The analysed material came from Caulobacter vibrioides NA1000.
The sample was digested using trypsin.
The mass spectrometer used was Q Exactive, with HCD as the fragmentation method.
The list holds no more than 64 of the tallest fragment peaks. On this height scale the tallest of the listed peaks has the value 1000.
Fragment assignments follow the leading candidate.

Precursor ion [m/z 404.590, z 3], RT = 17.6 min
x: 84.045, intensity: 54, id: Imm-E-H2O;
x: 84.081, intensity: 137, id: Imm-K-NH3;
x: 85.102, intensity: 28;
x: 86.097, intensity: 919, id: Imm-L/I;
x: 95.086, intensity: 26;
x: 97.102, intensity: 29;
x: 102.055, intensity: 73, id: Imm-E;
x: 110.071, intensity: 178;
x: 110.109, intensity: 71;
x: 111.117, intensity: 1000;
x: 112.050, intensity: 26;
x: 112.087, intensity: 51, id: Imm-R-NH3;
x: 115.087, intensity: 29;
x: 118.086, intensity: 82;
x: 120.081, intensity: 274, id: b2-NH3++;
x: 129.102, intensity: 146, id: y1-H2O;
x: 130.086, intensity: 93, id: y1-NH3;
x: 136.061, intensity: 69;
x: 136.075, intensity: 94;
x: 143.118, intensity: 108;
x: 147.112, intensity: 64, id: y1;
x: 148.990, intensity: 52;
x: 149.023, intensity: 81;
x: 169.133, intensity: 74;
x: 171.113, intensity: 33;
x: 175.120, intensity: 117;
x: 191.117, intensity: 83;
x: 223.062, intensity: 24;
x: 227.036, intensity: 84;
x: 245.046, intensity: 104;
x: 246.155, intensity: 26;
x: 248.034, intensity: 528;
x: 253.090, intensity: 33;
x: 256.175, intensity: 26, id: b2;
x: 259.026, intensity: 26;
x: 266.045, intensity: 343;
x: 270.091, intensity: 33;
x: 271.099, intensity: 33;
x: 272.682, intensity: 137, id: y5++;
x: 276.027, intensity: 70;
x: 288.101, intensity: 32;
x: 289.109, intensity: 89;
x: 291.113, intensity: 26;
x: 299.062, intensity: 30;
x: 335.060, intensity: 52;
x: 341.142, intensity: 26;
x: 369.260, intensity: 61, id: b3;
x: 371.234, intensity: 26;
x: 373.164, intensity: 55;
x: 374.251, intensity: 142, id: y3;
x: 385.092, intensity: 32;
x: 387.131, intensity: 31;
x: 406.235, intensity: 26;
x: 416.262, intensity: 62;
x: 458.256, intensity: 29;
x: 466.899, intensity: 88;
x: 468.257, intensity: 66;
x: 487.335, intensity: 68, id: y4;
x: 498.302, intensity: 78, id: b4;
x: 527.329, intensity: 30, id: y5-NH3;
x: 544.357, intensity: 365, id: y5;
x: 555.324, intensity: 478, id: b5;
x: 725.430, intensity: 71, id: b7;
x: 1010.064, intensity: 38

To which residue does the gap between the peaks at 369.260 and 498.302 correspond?
The residue mass of glutamate (E) is 129.043, which matches the gap of 129.042.

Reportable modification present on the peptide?
No.

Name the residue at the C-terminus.
K = lysine.

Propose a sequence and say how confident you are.
RVLEGLGLARK 99%

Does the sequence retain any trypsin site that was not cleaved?
2 altogether: after R1 and R10.

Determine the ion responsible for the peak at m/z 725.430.
It is b7 at m/z 725.430: the first 7 residues (RVLEGLG), charge 1+.

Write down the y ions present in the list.
y1, y3, y4 and y5.